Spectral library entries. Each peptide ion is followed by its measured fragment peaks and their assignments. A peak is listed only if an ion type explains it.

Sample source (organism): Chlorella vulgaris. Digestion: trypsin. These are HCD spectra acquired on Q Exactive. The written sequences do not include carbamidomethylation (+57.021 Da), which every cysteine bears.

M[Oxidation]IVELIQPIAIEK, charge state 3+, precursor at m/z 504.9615
101.071;72 imm(Q)
102.055;12 imm(E)
129.102;44 y1-H2O
130.086;20 y1-NH3
147.113;40 y1
233.131;44 a2
258.145;25 y2-H2O
261.127;39 b2
276.154;19 y2
282.181;75 PIA internal
335.709;19 y6^2
342.202;20 IVE internal
360.194;50 b3
389.238;19 y3
390.733;14 y7-H2O^2
395.266;16 PIAI internal
425.240;12 b4-CH4SO
460.276;44 y4
489.236;82 b4
524.307;12 PIAIE internal
538.324;15 b5-CH4SO
573.362;14 y5
602.321;50 b5
670.413;100 y6
781.448;23 y7-NH3
Estimated probability: 99%

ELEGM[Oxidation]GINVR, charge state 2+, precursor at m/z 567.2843
102.055;45 a1
175.119;38 y1
215.139;100 a2
225.123;27 b2-H2O
243.133;19 b2
274.189;9 y2
354.167;9 b3-H2O
388.229;37 y3
411.187;15 b4-H2O
501.317;10 y4
558.335;76 y5
641.373;9 y6-CH4SO
698.393;54 y7-CH4SO
705.373;8 y6
762.392;33 y7
827.435;44 y8-CH4SO
891.434;24 y8
Estimated probability: 99%

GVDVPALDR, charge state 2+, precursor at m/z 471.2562
112.087;4 imm(R-NH3)
129.102;84 a2
141.102;7 PA-CO internal
157.097;39 b2
158.090;5 y1-NH3
169.097;14 PA internal
175.119;39 y1
187.108;22 VD-CO internal
197.128;19 VP internal
215.102;6 VD internal
272.124;62 b3
282.181;4 PAL internal
286.164;9 y5^2
386.200;3 y3-NH3
397.209;5 PALD internal
403.231;4 y3
474.266;7 y4
554.293;7 y5-NH3
571.320;100 y5
670.391;12 y6
785.415;23 y7
Estimated probability: 99%

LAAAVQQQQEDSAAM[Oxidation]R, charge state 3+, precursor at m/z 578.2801
101.071;98 imm(Q)
102.055;35 imm(E)
157.133;82 a2
175.119;55 y1
185.128;100 b2
214.119;33 AAA internal
242.150;34 AAV internal
256.166;63 b3
299.207;21 a4
313.188;34 AAAV internal
322.152;10 y2
327.203;67 b4
329.193;19 y3-CH4SO
393.190;41 y3
398.278;18 a5
400.228;24 y4-CH4SO
426.271;28 b5
464.228;25 y4
487.264;59 y5-CH4SO
551.260;54 y5
602.289;52 y6-CH4SO
666.283;45 y6
731.329;52 y7-CH4SO
795.326;48 y7
859.394;37 y8-CH4SO
906.363;24 y8-NH3
923.385;22 y8
Estimated probability: 99%